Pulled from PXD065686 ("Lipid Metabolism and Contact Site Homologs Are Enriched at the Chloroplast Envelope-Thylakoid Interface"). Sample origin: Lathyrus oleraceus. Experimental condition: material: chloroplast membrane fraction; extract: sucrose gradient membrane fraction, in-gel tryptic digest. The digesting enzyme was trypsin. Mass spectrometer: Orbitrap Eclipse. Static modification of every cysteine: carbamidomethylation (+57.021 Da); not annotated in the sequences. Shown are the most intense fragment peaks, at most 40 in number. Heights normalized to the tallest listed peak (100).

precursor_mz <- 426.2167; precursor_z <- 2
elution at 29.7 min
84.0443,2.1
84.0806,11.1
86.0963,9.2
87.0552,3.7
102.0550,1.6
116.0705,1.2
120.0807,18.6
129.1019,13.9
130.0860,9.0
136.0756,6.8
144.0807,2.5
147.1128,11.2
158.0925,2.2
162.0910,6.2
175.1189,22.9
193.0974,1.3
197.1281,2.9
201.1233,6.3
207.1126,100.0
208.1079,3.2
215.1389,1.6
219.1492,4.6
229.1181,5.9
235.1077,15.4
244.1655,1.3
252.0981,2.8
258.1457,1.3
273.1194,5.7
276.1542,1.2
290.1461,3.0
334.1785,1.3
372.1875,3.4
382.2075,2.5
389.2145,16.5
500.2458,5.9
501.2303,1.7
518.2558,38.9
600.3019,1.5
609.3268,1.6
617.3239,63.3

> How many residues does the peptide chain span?
7 residues.

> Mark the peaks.
207.1126: a2, 617.3239: y5, 518.2558: y4, 175.1189: y1, 120.0807: Imm-F, 389.2145: y3, 235.1077: b2, 201.1233: int VE-CO, 229.1181: int VE, 500.2458: y4-H2O, 273.1194: y2-NH3, 372.1875: y3-NH3, 290.1461: y2, 158.0925: y1-NH3, 84.0443: Imm-E-H2O, 501.2303: y4-NH3, 102.0550: Imm-E, 600.3019: y5-NH3, 334.1785: b3

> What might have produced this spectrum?
SFVEVDR
Certainty: 0.99

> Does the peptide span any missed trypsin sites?
Missed cleavages: none.

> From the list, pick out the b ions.
b2 and b3.